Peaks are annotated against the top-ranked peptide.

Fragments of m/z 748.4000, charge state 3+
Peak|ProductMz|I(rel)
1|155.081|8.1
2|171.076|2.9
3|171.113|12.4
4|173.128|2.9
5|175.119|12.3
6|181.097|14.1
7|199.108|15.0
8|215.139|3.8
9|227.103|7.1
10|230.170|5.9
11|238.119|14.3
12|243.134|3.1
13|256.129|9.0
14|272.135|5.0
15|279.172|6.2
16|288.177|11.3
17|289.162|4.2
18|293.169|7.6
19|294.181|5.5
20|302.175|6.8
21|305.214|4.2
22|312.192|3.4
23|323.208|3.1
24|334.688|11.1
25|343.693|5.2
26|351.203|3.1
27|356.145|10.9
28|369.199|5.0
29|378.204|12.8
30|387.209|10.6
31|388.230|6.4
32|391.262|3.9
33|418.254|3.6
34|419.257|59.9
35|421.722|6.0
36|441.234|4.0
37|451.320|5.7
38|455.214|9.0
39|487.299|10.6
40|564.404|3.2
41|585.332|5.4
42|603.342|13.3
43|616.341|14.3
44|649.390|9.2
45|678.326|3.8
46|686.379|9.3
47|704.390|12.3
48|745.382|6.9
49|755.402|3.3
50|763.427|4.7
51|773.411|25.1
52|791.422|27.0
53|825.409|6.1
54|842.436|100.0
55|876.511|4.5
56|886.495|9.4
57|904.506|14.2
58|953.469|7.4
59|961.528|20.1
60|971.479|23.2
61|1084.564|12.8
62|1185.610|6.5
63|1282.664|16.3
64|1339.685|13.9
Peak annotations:
175.119	y1
289.162	y2
388.230	y3
487.299	y4
616.341	y5
745.382	y6
842.436	y7
421.722	y7 2+
971.479	y8
1084.564	y9
1185.610	y10
1282.664	y11
1339.685	y12
419.257	b1
603.342	b3
704.390	b4
791.422	b5
904.506	b6
961.528	b7
272.135	y2-NH3
825.409	y7-NH3
953.469	y8-H2O
585.332	b3-H2O
686.379	b4-H2O
773.411	b5-H2O
886.495	b6-H2O
391.262	a1
763.427	a5
876.511	a6
155.081	internal-GP
171.113	internal-LG
181.097	internal-PT-H2O
199.108	internal-PT
215.139	internal-TL
227.103	internal-EP
238.119	internal-GPT-H2O
243.134	internal-LE
256.129	internal-GPT
294.181	internal-PTL-H2O
312.192	internal-PTL
356.145	internal-EPE
441.234	internal-PTLE
455.214	internal-PEEV
305.214	tag ion
Matches:
  [+304.2071]-NPSTSLGPTLEPEEVVNR | 99%
Mods: a TMTpro tag on the N-terminus | Molecular formula: C90[13C]7H160N24[15N]2O34 | Precursor mass error: +0.7 ppm | Explained intensity: 83% | Cleavages seen: 16 of 17 | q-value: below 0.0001 | Protein match: Estradiol 17-beta-dehydrogenase 11 (HSD17B11, Q8NBQ5) | Observed mass: 2242.178 Da | Order not shown by the fragments: P2-S3

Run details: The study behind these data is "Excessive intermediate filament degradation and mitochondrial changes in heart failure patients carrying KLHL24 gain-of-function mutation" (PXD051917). The analysed material came from Homo sapiens. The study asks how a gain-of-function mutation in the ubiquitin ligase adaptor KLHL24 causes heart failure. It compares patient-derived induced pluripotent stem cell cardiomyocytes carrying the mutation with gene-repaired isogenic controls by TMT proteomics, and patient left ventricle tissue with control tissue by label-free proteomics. Cleaved with trypsin. Precursors were fragmented using HCD; instrument: Orbitrap Exploris 480.